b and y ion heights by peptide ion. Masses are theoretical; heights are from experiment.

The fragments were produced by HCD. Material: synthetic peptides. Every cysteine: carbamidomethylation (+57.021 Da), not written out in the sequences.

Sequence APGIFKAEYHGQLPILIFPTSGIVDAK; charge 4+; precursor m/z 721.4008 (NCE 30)
147.113: 2 [y1]
169.097: 1 [b2]
218.150: 11 [y2]
226.119: 2 [b3]
333.177: 4 [y3]
339.203: 5 [b4]
432.245: 6 [y4]
444.245: 33 [y9^2]
471.582: 1 [b13^3]
486.271: 2 [b5]
503.933: 4 [b14^3]
517.779: 12 [y10^2]
545.329: 1 [y5]
602.351: 9 [y6]
650.328: 12 [b12^2]
689.383: 16 [y7]
690.386: 5 [y19^3]
706.870: 52 [b13^2]
755.396: 13 [b14^2]
790.430: 15 [y8]
811.938: 86 [b15^2]
814.446: 2 [b8]
868.480: 100 [b16^2]
887.483: 82 [y9]
925.022: 47 [b17^2]
998.556: 9 [b18^2]
1034.552: 14 [y10]
1114.568: 2 [b10]
1147.636: 2 [y11]
1412.732: 7 [b13]

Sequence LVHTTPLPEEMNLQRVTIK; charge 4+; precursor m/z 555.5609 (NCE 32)
147.113: 14 [y1]
213.160: 4 [b2]
260.197: 6 [y2]
325.187: 23 [b6^2]
350.219: 10 [b3]
361.245: 3 [y3]
451.266: 5 [b4]
486.598: 38 [y12^3]
551.824: 4 [y9^2]
552.314: 24 [b5]
616.345: 14 [y10^2]
649.367: 6 [b6]
680.866: 24 [y11^2]
729.393: 100 [y12^2]
762.451: 11 [b7]
971.600: 7 [y8]
1102.640: 4 [y9]
1231.683: 3 [y10]
1360.725: 2 [y11]

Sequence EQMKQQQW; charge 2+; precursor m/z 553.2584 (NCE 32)
205.097: 100 [y1]
258.108: 31 [b2]
333.156: 22 [y2]
387.184: 20 [b6^2]
717.368: 33 [y5]
773.361: 29 [b6]
848.408: 43 [y6]

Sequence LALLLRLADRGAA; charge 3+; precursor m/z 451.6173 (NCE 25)
185.128: 15 [b2]
298.213: 2 [b3]
374.215: 2 [y4]
415.236: 1 [y8^2]
471.778: 11 [y9^2]
528.320: 24 [y10^2]
584.862: 100 [y11^2]
620.380: 59 [y12^2]

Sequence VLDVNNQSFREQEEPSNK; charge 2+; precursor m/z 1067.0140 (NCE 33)
147.113: 4 [y1]
213.160: 8 [b2]
261.156: 24 [y2]
328.187: 36 [b3]
348.188: 7 [y3]
445.241: 100 [y4]
574.283: 14 [y5]
703.326: 4 [y6]
796.869: 4 [y13^2]
831.384: 3 [y7]
853.890: 3 [y14^2]
903.424: 22 [y15^2]
960.427: 3 [y8]
960.938: 9 [y16^2]
1017.480: 7 [y17^2]
1116.528: 3 [y9]
1173.601: 3 [b10]
1263.596: 3 [y10]
1302.644: 3 [b11]
1350.628: 12 [y11]
1559.745: 9 [b13]
1592.730: 3 [y13]
1688.787: 19 [b14]

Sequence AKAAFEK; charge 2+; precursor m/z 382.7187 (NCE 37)
147.113: 100 [y1]
200.139: 26 [b2]
271.176: 15 [b3]
276.155: 78 [y2]
342.214: 4 [b4]
347.200: 5 [y6^2]
423.224: 72 [y3]
489.282: 1 [b5]
494.261: 43 [y4]
565.298: 93 [y5]
693.393: 6 [y6]

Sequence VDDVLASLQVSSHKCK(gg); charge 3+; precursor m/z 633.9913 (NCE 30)
215.103: 23 [b2]
261.156: 30 [y1]
330.130: 49 [b3]
421.186: 5 [y2]
429.198: 7 [b4]
542.282: 4 [b5]
544.269: 5 [y8^2]
549.281: 11 [y3]
600.811: 10 [y9^2]
644.327: 28 [y10^2]
679.846: 69 [y11^2]
686.340: 5 [y4]
736.388: 100 [y12^2]
773.372: 11 [y5]
785.922: 18 [y13^2]
813.435: 5 [b8]
820.409: 7 [b15^2]
843.436: 50 [y14^2]
860.404: 20 [y6]
900.949: 43 [y15^2]
959.473: 16 [y7]
1087.531: 7 [y8]
1287.647: 6 [y10]

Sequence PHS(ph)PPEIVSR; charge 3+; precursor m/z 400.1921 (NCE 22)
175.119: 9 [y1]
181.113: 7 [y3^2]
235.119: 9 [b2]
237.655: 9 [y4^2]
250.089: 2 [b4^2]
262.151: 31 [y2]
298.615: 4 [b5^2]
350.703: 4 [y6^2]
361.219: 100 [y3]
363.136: 42 [b6^2]
399.229: 7 [y7^2]
402.117: 18 [b3]
419.678: 5 [b7^2]
474.303: 61 [y4]
499.170: 5 [b4]
603.346: 17 [y5]
700.399: 2 [y6]
725.265: 42 [b6]
838.349: 6 [b7]

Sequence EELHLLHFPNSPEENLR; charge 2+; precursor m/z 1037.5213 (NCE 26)
509.235: 25 [b4]
622.320: 42 [b5]
735.404: 42 [b6]
757.384: 8 [y6]
783.407: 8 [y13^2]
851.937: 25 [y14^2]
872.462: 33 [b7]
908.479: 25 [y15^2]
1019.531: 50 [b8]
1055.512: 100 [y9]
1202.580: 58 [y10]
1339.639: 58 [y11]
1452.723: 33 [y12]
1565.807: 17 [y13]

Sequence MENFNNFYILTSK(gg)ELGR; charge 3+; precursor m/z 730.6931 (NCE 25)
175.119: 8 [y1]
232.140: 32 [y2]
261.090: 80 [b2]
345.224: 13 [y3]
375.133: 25 [b3]
402.222: 13 [y6^2]
452.746: 31 [y7^2]
474.267: 23 [y4]
509.288: 32 [y8^2]
522.202: 11 [b4]
565.830: 13 [y9^2]
636.245: 4 [b5]
647.362: 12 [y10^2]
716.405: 29 [y5]
720.896: 13 [y11^2]
750.288: 11 [b6]
777.917: 16 [y12^2]
803.437: 56 [y6]
834.939: 43 [y13^2]
897.356: 25 [b7]
904.485: 100 [y7]
908.473: 36 [y14^2]
965.495: 98 [y15^2]
1017.569: 79 [y8]
1030.016: 27 [y16^2]
1060.419: 19 [b8]
1130.653: 36 [y9]
1173.503: 14 [b9]
1293.716: 21 [y10]
1440.785: 3 [y11]

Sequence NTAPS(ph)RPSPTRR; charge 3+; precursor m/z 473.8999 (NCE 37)
175.119: 100 [y1]
216.098: 52 [b2]
265.164: 8 [y4^2]
287.135: 6 [b3]
357.206: 14 [y6^2]
713.405: 17 [y6]